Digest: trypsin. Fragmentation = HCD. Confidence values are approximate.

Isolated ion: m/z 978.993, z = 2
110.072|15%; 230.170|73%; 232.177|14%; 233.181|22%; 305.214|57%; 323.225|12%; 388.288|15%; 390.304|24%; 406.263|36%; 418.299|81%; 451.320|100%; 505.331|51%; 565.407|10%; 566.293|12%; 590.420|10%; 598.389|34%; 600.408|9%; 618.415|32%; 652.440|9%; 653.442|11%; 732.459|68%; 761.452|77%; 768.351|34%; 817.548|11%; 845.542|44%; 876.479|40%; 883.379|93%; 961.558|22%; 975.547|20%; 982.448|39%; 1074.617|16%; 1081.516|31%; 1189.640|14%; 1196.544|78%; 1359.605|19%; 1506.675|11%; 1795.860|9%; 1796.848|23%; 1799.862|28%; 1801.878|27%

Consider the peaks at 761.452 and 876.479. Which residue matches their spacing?
Spacing 115.027 -> aspartate (D), residue mass 115.027.

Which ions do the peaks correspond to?
451.32 y1 | 598.39 y2 | 761.45 y3 | 876.48 y4 | 975.55 y5 | 1074.62 y6 | 1189.64 y7 | 406.26 b1 | 566.29 b2 | 768.35 b4 | 883.38 b5 | 982.45 b6 | 1081.52 b7 | 1196.54 b8 | 1359.61 b9 | 1506.68 b10 | 305.21 tag ion

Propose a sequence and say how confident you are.
(+304.21)-TC(+57.02)SDDVVDYFK(+304.21)
Chance of being right: 90%

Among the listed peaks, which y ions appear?
y1, y2, y3, y4, y5, y6 and y7.

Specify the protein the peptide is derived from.
28S rRNA (cytosine-C(5))-methyltransferase (NSUN5, Q96P11, Homo sapiens), residues 145 to 155.

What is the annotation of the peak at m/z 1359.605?
What appears at m/z 1359.605 is b9, namely the first 9 residues (TCSDDVVDY), charge 1+.

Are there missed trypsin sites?
No, none.